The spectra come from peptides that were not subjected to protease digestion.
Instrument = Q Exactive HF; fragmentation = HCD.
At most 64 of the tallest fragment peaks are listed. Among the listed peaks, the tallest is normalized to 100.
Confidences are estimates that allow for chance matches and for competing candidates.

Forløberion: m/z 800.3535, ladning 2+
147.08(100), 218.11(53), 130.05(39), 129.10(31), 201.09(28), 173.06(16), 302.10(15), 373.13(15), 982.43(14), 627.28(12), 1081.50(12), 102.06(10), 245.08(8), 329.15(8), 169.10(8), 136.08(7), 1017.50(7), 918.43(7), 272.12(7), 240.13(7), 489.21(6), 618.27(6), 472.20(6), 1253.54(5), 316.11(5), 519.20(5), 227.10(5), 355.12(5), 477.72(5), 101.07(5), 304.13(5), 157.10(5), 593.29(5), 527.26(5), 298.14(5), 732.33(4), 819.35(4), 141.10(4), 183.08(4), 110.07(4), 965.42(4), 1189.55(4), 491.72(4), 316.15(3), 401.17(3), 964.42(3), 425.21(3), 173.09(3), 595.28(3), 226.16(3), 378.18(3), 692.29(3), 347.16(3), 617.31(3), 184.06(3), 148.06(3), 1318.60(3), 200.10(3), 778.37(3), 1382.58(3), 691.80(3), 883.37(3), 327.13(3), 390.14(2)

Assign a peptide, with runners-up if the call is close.
1) VGM(+15.99)GQKDSYVGDEAQ - 0.99

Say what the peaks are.
imm Q = 101.07 | imm E = 102.06 | a2+ = 129.10 | y1-NH3+ = 130.05 | imm Y = 136.08 | y1+ = 147.08 | b2+ = 157.10 | GD internal = 173.06 | y2-H2O+ = 200.10 | y2-NH3+ = 201.09 | y2+ = 218.11 | b3-CH4SO+ = 240.13 | DE internal = 245.08 | VGD internal = 272.12 | GDE internal = 302.10 | b3+ = 304.13 | DEA internal = 316.11 | y3-H2O+ = 329.15 | y3+ = 347.16 | GDEA internal = 373.13 | GM(+15.99)GQ internal = 390.14 | VGDE internal = 401.17 | b5-CH4SO+ = 425.21 | b5+ = 489.21 | b9++ = 491.72 | y5+ = 519.20 | b6+ = 617.31 | y6+ = 618.27 | b12++ = 627.28 | b13++ = 691.80 | b7+ = 732.33 | b8+ = 819.35 | b9-CH4SO+ = 918.43 | b9-H2O+ = 964.42 | b9-NH3+ = 965.42 | b9+ = 982.43 | b10-CH4SO+ = 1017.50 | b10+ = 1081.50 | b12-CH4SO+ = 1189.55 | b12+ = 1253.54 | b13-CH4SO+ = 1318.60 | b13+ = 1382.58